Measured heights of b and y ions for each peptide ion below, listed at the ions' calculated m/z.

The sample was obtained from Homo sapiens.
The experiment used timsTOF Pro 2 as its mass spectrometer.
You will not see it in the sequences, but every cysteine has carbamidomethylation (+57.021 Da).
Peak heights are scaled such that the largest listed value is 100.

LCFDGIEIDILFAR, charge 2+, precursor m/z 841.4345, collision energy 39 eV
* 274.122 [30] b2
* 536.217 [62] b4
* 593.239 [70] b5
* 619.393 [35] y5
* 706.323 [100] b6
* 734.420 [59] y6
* 835.365 [54] b7
* 976.546 [65] y8
* 1146.652 [76] y10
* 1176.561 [92] b10
* 1261.679 [65] y11
* 1408.747 [62] y12

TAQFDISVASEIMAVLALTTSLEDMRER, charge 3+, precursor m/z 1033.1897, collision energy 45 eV
* 301.151 [79] b3
* 563.246 [37] b5
* 619.296 [16] y10^2
* 676.330 [21] b6
* 763.362 [68] b7
* 933.468 [63] b9
* 1083.051 [97] y19^2
* 1118.569 [73] y20^2
* 1168.103 [16] y21^2
* 1211.620 [34] y22^2
* 1268.161 [34] y23^2
* 1325.675 [100] y24^2
* 1399.209 [19] y25^2

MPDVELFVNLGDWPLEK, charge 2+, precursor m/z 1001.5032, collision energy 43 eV
* 276.155 [44] y2
* 344.127 [19] b3
* 443.196 [44] b4
* 486.292 [82] y4
* 572.238 [91] b5
* 672.372 [91] y5
* 685.323 [47] b6
* 787.398 [51] y6
* 844.420 [23] y7
* 1045.502 [100] b9
* 1071.547 [74] y9
* 1170.615 [21] y10
* 1317.684 [61] y11
* 1430.768 [18] y12

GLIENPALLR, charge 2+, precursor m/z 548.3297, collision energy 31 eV
* 175.119 [43] y1
* 284.197 [33] b3
* 288.203 [27] y2
* 401.287 [19] y3
* 413.239 [20] b4
* 472.324 [31] y4
* 527.282 [25] b5
* 569.377 [100] y5
* 683.420 [50] y6
* 812.462 [95] y7
* 925.547 [14] y8

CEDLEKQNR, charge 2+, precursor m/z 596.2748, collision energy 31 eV
* 290.081 [100] b2
* 405.107 [15] b3
* 417.220 [33] y3
* 518.192 [33] b4
* 545.315 [33] y4
* 674.358 [55] y5
* 787.442 [83] y6
* 902.469 [89] y7
* 1017.431 [41] b8

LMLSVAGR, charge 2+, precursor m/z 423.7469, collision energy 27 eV
* 245.132 [36] b2
* 303.178 [61] y3
* 358.216 [100] b3
* 489.278 [39] y5
* 602.362 [73] y6
* 672.375 [72] b7
* 733.403 [77] y7